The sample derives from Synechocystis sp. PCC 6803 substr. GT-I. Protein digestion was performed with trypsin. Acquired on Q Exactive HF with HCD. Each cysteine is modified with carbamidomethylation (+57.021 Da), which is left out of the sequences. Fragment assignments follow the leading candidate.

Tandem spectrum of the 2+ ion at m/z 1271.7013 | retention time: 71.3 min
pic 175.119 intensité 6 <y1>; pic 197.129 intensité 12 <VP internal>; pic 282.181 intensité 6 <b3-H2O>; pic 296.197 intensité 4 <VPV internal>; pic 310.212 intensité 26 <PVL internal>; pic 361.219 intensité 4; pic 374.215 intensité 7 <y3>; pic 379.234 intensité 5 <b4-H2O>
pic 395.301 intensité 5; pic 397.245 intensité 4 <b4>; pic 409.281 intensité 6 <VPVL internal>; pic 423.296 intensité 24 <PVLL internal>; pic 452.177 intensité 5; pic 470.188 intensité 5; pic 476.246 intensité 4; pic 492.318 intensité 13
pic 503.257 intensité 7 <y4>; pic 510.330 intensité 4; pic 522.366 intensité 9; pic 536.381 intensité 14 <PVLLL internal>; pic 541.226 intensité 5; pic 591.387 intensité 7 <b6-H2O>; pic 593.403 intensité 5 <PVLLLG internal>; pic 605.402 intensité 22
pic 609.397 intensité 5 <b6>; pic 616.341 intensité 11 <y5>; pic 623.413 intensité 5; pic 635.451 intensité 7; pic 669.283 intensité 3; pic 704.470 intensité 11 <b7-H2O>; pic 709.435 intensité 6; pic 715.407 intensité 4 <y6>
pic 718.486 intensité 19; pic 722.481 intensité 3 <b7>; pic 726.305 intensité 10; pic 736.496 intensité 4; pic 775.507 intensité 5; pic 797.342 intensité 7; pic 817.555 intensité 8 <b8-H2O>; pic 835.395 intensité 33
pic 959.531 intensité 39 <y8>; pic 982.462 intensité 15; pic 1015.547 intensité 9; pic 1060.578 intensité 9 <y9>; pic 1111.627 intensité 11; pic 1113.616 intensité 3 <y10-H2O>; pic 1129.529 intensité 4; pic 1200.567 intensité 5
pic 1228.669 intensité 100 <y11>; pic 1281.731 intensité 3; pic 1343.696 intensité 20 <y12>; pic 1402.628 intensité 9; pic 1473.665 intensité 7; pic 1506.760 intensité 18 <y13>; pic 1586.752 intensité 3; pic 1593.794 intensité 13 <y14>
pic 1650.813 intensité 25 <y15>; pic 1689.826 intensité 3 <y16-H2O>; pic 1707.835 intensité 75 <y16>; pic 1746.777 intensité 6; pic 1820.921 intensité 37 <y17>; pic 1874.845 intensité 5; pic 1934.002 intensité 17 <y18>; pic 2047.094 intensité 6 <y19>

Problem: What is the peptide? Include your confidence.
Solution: {"VTVPVLLLGGSYDPATPFVLEQAR": 0.99}

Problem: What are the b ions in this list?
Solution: b4, b6 and b7.

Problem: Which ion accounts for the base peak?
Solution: The peak at m/z 1228.669 comes from y11, that is, the last 11 residues (PATPFVLEQAR), charge 1+.